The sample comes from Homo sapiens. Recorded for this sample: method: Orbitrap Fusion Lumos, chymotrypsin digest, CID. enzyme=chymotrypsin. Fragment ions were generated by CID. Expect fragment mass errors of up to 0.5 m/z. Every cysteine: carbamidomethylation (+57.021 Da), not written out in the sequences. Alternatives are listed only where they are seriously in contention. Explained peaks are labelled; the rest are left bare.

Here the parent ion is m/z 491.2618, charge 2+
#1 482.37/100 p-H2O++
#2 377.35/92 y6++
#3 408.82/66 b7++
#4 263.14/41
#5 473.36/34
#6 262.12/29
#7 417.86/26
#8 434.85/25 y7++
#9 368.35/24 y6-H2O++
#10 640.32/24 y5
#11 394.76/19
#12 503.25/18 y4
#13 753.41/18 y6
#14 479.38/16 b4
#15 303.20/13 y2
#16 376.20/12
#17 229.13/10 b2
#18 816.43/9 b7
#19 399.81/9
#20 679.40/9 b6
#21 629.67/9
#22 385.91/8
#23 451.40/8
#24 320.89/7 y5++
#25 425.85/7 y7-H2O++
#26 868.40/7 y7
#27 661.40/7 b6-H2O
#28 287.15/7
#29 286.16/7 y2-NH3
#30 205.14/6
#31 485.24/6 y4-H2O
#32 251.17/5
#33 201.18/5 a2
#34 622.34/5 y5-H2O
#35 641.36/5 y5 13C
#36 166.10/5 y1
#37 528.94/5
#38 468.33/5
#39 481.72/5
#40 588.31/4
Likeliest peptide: IDLHTVHF
Estimated confidence: very high
Theoretical neutral mass: 980.5080 Da; Mass error: +1.1 ppm; Share of listed intensity explained: 68%; Cleavages seen: 6 of 7; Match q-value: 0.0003; Peptide ends: one end was not made by the enzyme